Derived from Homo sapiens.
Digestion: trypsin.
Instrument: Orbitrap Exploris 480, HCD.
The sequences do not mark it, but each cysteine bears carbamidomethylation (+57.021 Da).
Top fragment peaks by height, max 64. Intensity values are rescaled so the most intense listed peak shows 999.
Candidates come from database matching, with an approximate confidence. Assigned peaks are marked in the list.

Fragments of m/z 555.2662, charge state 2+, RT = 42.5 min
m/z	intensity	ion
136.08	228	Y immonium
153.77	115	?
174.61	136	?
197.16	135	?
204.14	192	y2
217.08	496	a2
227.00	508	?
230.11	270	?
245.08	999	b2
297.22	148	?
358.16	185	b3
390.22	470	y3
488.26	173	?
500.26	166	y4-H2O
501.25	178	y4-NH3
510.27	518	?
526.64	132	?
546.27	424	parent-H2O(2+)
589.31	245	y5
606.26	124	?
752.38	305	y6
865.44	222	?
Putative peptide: DELYAQWGK
Est. probability: 0.99
PTMs: none
Precursor mass error: -1.0 ppm
Intensity explained: 61%
Backbone bonds with an ion: 5 of 8
Protein match: BUD13 homolog (BUD13, Q9BRD0)
Neutral mass: 1108.518 Da